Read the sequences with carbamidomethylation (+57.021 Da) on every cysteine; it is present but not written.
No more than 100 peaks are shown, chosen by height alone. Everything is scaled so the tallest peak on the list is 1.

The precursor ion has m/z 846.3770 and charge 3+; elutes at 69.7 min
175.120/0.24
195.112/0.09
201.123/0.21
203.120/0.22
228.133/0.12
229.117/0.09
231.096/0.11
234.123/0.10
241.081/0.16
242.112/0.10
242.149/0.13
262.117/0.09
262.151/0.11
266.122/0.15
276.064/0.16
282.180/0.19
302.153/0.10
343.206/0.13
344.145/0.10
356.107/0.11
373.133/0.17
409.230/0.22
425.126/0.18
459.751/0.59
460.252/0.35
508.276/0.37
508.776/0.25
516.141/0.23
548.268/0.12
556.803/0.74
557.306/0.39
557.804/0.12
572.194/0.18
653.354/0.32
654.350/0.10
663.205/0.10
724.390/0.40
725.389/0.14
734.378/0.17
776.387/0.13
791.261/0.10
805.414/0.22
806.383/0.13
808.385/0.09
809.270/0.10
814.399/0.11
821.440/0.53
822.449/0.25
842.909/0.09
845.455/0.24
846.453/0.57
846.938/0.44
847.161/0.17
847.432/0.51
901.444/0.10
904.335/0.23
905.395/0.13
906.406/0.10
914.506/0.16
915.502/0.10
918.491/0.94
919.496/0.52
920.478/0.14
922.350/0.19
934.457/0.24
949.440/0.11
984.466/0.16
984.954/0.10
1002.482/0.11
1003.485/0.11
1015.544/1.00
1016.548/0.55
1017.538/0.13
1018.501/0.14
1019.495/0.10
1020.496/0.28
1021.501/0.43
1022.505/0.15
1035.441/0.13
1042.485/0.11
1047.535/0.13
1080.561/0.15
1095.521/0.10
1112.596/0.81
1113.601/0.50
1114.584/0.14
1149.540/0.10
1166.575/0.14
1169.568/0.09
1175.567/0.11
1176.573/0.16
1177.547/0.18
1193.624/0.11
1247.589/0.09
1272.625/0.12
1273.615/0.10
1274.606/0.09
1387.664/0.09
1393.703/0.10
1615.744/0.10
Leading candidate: EEDCFQILDDCPPPPAPFPHR, probability 0.99
Molecular formula: C112H161N29O35S2
Calculated mass: 2536.1151 Da
Precursor mass error: -2.3 ppm
Backbone bonds with an ion: 14 of 20
Protein match: Myosin light chain kinase 2, skeletal/cardiac muscle (Mylk2, Q8VCR8)
Residues: 267-287
Neutral mass: 2536.109 Da
Interpreted peaks:
y(1)	175.120
internal-PP	195.112
internal-LD-CO	201.123
internal-LD	229.117
a(2)	231.096
b(2)-H2O	241.081
internal-QI	242.149
internal-DC	276.064
internal-LDD	344.145
b(3)-H2O	356.107
y(3)	409.230
y(8)++	459.751
internal-PPPPA	460.252
y(9)++	508.276
y(9)++ isotope	508.776
b(4)-H2O	516.141
y(10)++	556.803
internal-PPPPAP	557.306
y(5)	653.354
b(5)-H2O	663.205
y(6)	724.390
y(6) isotope	725.389
b(6)-H2O	791.261
y(14)++	808.385
b(6)	809.270
y(7)	821.440
y(7) isotope	822.449
y(8)	918.491
y(8) isotope	919.496
b(7)	922.350
y(17)++	1002.482
y(9)	1015.544
y(9) isotope	1016.548
b(8)	1035.441
y(10)	1112.596
y(10) isotope	1113.601
y(11)	1272.625
y(12)	1387.664

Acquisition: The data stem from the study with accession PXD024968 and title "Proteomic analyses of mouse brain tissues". The biological material was derived from Mus musculus. Enzyme: trypsin. Which instrument and fragmentation? Q Exactive HF and HCD.